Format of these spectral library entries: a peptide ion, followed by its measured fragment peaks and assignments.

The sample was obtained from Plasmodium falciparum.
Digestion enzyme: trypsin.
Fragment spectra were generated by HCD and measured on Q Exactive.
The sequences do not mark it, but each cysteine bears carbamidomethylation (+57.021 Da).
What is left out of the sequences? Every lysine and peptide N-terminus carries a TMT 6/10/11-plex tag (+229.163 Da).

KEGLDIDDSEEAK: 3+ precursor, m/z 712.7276
110.072 7
136.076 2
155.126 3
156.123 1
159.092 2
159.133 2
173.150 5
175.119 2
175.156 3
176.160 6
185.056 2 int(DS-H2O)
186.153 4
188.160 5
201.124 4 int(LD-CO)
203.066 2 int(DS)
217.082 3 int(SE)
218.150 4
219.147 2
221.160 2
222.157 2
229.119 2 int(LD)
229.167 2
230.170 55 tag ion
247.197 3
248.181 6
280.220 6
289.187 2
292.197 2
293.194 2
294.218 3 b1++
303.092 3
313.244 3
344.742 8
345.197 3
358.739 12 b2++
376.276 27 y1
387.250 14 b3++
429.303 2 y2-H2O
429.794 17
432.313 2
433.310 2
443.792 5 b4++
447.313 32 y2
452.305 6
457.316 2
465.313 11
477.323 2
500.804 11
501.305 100 b5++
543.851 2
557.847 3 b6++
558.346 7 y3-H2O
561.354 2
566.361 2
576.356 18 y3
579.368 2
587.429 4 b1
615.361 22 b7++
663.869 2 b8-H2O++
672.372 2
672.874 29 b8++
687.387 3 y4-H2O
688.475 1 a2
702.394 2
705.399 7 y4
706.721 3 precursor-H2O+++
716.391 6 b9++
716.471 3 b2
766.914 4
771.906 1 b10-H2O++
773.494 3 b3
774.420 1 y5-H2O
780.912 6 b10++
792.430 18 y5
843.476 4
844.478 7
845.433 4 b11++
846.486 5
847.487 5
858.581 2 a4
886.577 2 b4
907.457 11 y6
954.005 2
981.518 2
989.523 2
990.025 5
1001.604 10 b5
1022.485 8 y7
1072.587 2
1074.595 2
1075.601 2
1135.568 5 y8
1187.615 3
1189.623 2
1190.619 2
1229.713 3 b7
1250.592 2 y9
1344.742 4 b8
1420.701 1 y11
1821.908 2
Certainty: 99%

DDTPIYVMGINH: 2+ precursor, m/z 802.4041
110.072 100 immonium H
115.087 2
120.081 9
136.076 60 immonium Y
143.118 6 int(GI-CO)
156.077 92 y1
165.055 3
166.061 3
169.134 3
171.113 5 int(GI)
173.056 2
173.150 4
175.119 6
176.160 3
181.097 2
182.081 6
183.149 6 int(PI-CO)
188.160 5
189.069 4 int(MG)
190.061 3
191.093 4
197.129 4
203.121 3 int(VM-CO)
207.088 5
208.072 2
209.104 3
211.144 6 int(PI)
213.087 2
224.114 2
225.098 8
228.135 3 int(IN)
230.170 42 tag ion
231.116 3 int(VM)
235.083 21
235.144 6 int(YV-CO)
236.067 15
247.197 4
248.181 25
252.109 23 y2-H2O
253.093 45 y2-NH3
262.086 2
263.139 3 int(YV)
266.187 4
270.120 32 y2
272.124 3
273.212 5
288.137 3 int(VMG)
294.181 4
302.153 2 int(MGI)
303.087 4
315.669 5
320.660 3
329.666 7
343.255 3
345.197 13 b1
348.166 2
362.224 4
366.177 6 y3-NH3
374.208 9 int(PIY)
376.276 12
388.240 5
421.202 5
422.240 4
423.199 7 y4-NH3
440.226 5 y4
456.338 2
459.221 3
460.224 63 b2
467.741 3
473.275 3 int(PIYV)
482.247 8
514.258 3
517.246 8
533.277 8 a3
543.262 7 b3-H2O
554.239 5 y5-NH3
555.407 2
561.272 45 b3
596.325 3
614.299 17
640.314 8 b4-H2O
649.813 2
658.325 9 b4
675.423 2
681.813 4
727.380 2
743.414 25 a5
753.398 3 b5-H2O
771.409 69 b5
815.378 3
841.396 4
859.408 7
890.444 2
906.478 23 a6
916.463 4 b6-H2O
934.473 54 b6
1005.546 4 a7
1033.541 15 b7
1164.584 6 b8
1221.602 6 b9
Certainty: 99%

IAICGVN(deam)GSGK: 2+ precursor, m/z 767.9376
110.072 18
120.081 6
133.043 2 immonium C(cam)
136.076 10
141.102 2
147.113 2
155.070 1
155.082 1
157.133 2
158.092 1
167.093 1
169.097 1
172.087 2
173.129 1
173.150 5
175.119 6
175.156 3
176.160 6
183.055 14
185.071 2
185.092 1
186.153 6
188.160 9
213.066 1
213.087 2
218.059 1
222.124 2
227.102 1
229.167 4
230.170 100 tag ion
235.119 1
246.166 4
247.178 2
247.197 2
248.181 50
249.160 1
250.119 2
273.212 2
289.207 2
299.191 1
301.244 2
303.084 3
303.095 1
313.244 2
315.259 15 a1
316.218 3
317.202 3
324.155 1
329.239 2
331.255 1
338.171 2
342.269 2
343.254 25 b1
344.213 9
345.197 1
376.276 21 y1
386.296 4 a2
388.240 4
409.263 3
414.291 31 b2
415.287 3 y2-H2O
433.297 7 y2
443.282 5
444.781 3
473.329 1
474.240 1
475.345 2
487.307 3
487.325 1
490.319 2
499.380 4 a3
520.330 4 y3
527.376 9 b3
556.365 2
570.346 2
577.351 32 y4
604.407 2
641.381 2
659.411 2 a4
662.326 3
687.406 7 b4
692.378 16 y5
716.450 2
744.428 8 b5
791.447 2 y6
801.437 2
815.501 3 a6
817.518 2
843.495 3 b6
848.468 4 y7
861.505 1
888.557 2
902.483 1
958.523 5 b7
1008.495 4 y8
1121.581 2 y9
1192.617 3 y10
1305.707 2
1376.744 1
1377.740 3
Certainty: 99%

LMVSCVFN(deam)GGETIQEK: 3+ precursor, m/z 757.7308
110.072 16
120.081 100 immonium F
133.043 19 immonium C(cam)
136.076 4
139.050 4
145.061 5 int(N(deam)G-CO)
159.077 5 int(GE-CO)
167.082 4
169.134 8
170.045 3
173.056 8 int(N(deam)G)
173.150 4
176.160 4
184.072 3
185.056 3
185.092 3
187.071 18 int(GE)
187.144 22 int(TI-CO)
188.160 3
195.077 7
197.129 5 int(TI-H2O)
209.103 5
212.067 4
212.103 6
213.087 14 int(ET-H2O)
215.139 4 int(TI)
217.097 3
229.167 3
230.077 13 int(N(deam)GG)
230.170 76 tag ion
231.098 4 int(ET)
232.112 4
241.082 4
242.150 4 int(IQ)
244.093 4 int(GGE)
248.070 3 int(SC)
248.181 10
256.129 3
258.108 3 int(QE)
263.103 3 int(FN(deam))
270.109 12 int(GET-H2O)
287.185 5
288.119 9 int(GET)
308.187 15 y3-H2O++
312.155 7
313.114 4
315.259 12 a1
320.124 4 int(FN(deam)G)
321.696 4
327.130 3
331.125 5
331.140 4
341.109 4
343.254 40 b1
355.198 3
356.207 7
359.120 9 int(N(deam)GGE)
375.272 3
376.276 84 y1
383.192 5
424.146 4
442.157 9
446.300 6 a2
456.338 4
460.168 5
473.292 3
474.295 76 b2
487.308 9 y2-H2O
505.319 57 y2
506.188 3
545.369 9 a3
555.407 3
573.364 50 b3
589.225 3
615.368 9 y3-H2O
616.350 29 y3-NH3
632.375 3
633.377 71 y3
642.385 20 b4-H2O
659.389 3
660.396 37 b4
677.422 5
711.404 7
729.417 42
746.461 22 y4
774.421 5
792.431 35 a5
800.491 3
802.416 18 b5-H2O
820.426 66 b5
828.486 12
847.509 18 y5
891.500 15 a6
919.495 35 b6
1033.573 4 y7
1038.568 5 a7
1066.563 13 b7
1090.595 5 y8
1181.591 5 b8
1205.622 6 y9
Certainty: 99%

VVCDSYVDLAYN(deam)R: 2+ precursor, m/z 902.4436
110.072 3
112.087 6 immonium R-NH3
115.087 3
116.071 6
120.081 3
133.043 2 immonium C(cam)
136.076 37 immonium Y
157.109 4 y1-H2O
158.056 4
158.093 11 y1-NH3
173.150 4
175.119 91 y1
175.156 3
176.160 4
185.129 2 int(LA)
186.153 4
188.160 9
199.119 2
201.098 4
201.124 2 int(DL-CO)
207.113 3 int(AY-CO)
212.103 3
215.103 2 int(VD)
223.108 3 int(SY-CO)
229.119 4 int(DL)
229.167 3
229.186 2
230.114 3
230.170 100 tag ion
235.108 2 int(AY)
244.141 4
248.181 10
251.103 4 int(SY)
255.109 3
260.107 3 int(VC)
272.135 3 y2-H2O
273.119 14 y2-NH3
276.065 5 int(CD)
279.098 4 int(YN(deam))
290.146 16 y2
300.156 4 int(DLA)
301.244 39 a1
303.092 2
328.187 2 int(VDL)
328.254 3
329.239 47 b1
345.086 4 int(CDS-H2O)
350.135 2 int(AYN(deam))
363.097 6 int(CDS)
366.130 2 int(DSY)
375.133 4 int(VCD)
376.276 3
378.166 3 int(YVD)
400.312 4 a2
428.307 19 b2
436.183 9 y3-NH3
444.155 2
447.188 2
453.209 5 y3
462.166 2 int(VCDS)
463.219 2 int(DLAY)
465.198 4 int(DSYV)
480.155 2
497.328 2
507.220 2 y4-NH3
508.150 3
524.247 6 y4
526.160 2 int(CDSY)
560.343 2 a3
588.283 3
588.338 5 b3
597.234 2
607.219 2
620.304 3 y5-NH3
625.229 3
631.382 2
637.331 52 y5
703.365 25 b4
735.330 2 y6-NH3
740.256 2
752.358 3 y6
762.402 3 a5
772.386 6 b5-H2O
790.397 17 b5
851.426 2 y7
925.466 7 a6
935.449 3 b6-H2O
953.461 13 b6
1014.490 2 y8
1052.528 4 b7
1083.509 2 y9-H2O
1101.521 15 y9
1167.556 20 b8
1216.548 2 y10
1280.639 2 b9
1376.578 4 y11
1475.646 4 y12
1645.755 2
1646.753 5
1648.766 3
Certainty: 99%